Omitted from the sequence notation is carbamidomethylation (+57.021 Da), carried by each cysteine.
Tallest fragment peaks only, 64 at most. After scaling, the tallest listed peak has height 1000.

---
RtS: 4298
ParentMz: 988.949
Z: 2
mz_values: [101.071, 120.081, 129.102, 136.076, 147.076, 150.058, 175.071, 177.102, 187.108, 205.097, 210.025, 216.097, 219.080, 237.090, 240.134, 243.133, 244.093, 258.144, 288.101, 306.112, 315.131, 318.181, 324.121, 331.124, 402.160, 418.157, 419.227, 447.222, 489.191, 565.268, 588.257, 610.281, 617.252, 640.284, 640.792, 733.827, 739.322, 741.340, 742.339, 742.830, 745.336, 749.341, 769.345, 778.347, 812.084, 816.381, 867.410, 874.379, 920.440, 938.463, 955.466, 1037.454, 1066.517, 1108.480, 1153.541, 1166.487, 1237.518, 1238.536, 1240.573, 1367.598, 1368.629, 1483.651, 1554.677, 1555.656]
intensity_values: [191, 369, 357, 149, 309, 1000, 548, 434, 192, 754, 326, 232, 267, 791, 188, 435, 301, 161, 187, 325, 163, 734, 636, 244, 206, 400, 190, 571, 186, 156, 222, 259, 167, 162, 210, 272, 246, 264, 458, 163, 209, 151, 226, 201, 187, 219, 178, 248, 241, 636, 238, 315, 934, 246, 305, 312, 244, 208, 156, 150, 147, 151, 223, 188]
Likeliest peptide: GFIEYEKAQSSQDAVSSM (secure)
Chemical formula: C84H129N21O32S
Calculated monoisotopic mass: 1975.8833 Da
Share of listed intensity explained: 74%
Bonds covered: 16 of 17
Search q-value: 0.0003
Protein: Poly(U)-binding-splicing factor PUF60 (PUF60, Q9UHX1)
Organism: Homo sapiens
Specificity: one end was not made by the enzyme
Order not fixed by the main ion series: G1-F2
Explained peaks:
150.058 → y1 +M
237.090 → y2 +S
324.121 → y3 +S
1238.536 → y12
1367.598 → y13 +E
205.097 → b2 +GF
318.181 → b3 +I
447.222 → b4 +E
610.281 → b5 +Y
739.322 → b6 +E
867.410 → b7 +K
938.463 → b8 +A
1066.517 → b9 +Q
1153.541 → b10 +S
1240.573 → b11 +S
1368.629 → b12 +Q
1483.651 → b13 +D
742.339 → b13^2+
1554.677 → b14 +A
219.080 → y2-H2O
306.112 → y3-H2O
920.440 → b8-H2O
733.827 → b13-NH3^2+
769.345 → b14-NH3^2+
177.102 → a2
419.227 → a4
147.076 → int. SS-CO
175.071 → int. SS
187.108 → int. VS
216.097 → int. QS
240.134 → int. EK-H2O
243.133 → int. IE
244.093 → int. QD
258.144 → int. EK
315.131 → int. QDA
331.124 → int. SQD
402.160 → int. SQDA
418.157 → int. SSQD
101.071 → Q immonium
120.081 → F immonium
136.076 → Y immonium

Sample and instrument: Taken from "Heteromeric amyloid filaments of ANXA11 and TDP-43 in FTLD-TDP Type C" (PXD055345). Biological source: Homo sapiens. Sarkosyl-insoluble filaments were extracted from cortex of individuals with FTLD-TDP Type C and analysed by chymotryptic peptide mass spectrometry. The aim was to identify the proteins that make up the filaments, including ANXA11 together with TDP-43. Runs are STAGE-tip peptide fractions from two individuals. Sample conditions: material: prefrontal cortex, sarkosyl-insoluble filament extract; clinical group: FTLD-TDP type C; extract: sarkosyl-insoluble, chymotrypsin digest; fraction: 2. The protease used was chymotrypsin. These are HCD spectra acquired on Q Exactive Plus.